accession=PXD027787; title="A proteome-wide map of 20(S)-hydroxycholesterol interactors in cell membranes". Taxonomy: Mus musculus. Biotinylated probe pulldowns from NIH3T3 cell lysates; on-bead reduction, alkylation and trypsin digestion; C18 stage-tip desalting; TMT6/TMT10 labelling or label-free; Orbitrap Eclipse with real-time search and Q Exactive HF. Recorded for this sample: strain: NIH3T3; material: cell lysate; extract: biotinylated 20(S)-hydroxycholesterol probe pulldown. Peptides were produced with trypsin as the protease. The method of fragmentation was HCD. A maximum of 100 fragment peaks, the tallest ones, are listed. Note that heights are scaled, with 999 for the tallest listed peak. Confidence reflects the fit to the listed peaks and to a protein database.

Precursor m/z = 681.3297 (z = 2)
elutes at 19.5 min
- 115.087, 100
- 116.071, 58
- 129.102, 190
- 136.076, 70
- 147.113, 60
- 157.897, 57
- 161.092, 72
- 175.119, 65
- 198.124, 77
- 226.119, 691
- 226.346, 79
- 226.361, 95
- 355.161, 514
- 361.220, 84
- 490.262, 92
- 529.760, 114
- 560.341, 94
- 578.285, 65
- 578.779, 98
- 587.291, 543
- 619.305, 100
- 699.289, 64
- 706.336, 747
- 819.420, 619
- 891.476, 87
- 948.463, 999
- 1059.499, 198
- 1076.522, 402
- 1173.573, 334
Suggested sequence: TSPQELSEEVSR
Reliability: very high
Alternatives: nothing close
Mods: none
Calculated monoisotopic mass: 1360.6470 Da
Precursor error: -1.6 ppm
Explained intensity: 86%
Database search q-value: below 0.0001
Measured neutral mass: 1360.645 Da
Assigned peaks: 161.09 (a2+) | 175.12 (y1+) | 198.12 (internal-PQ-CO) | 226.12 (internal-PQ) | 355.16 (internal-PQE) | 361.22 (y3+) | 490.26 (y4+) | 529.76 (y9-H2O++) | 578.29 (y10-H2O++) | 578.78 (y10-NH3++) | 587.29 (y10++) | 619.31 (y5+) | 706.34 (y6+) | 819.42 (y7+) | 948.46 (y8+) | 1059.50 (y9-NH3+) | 1076.52 (y9+) | 1173.57 (y10+)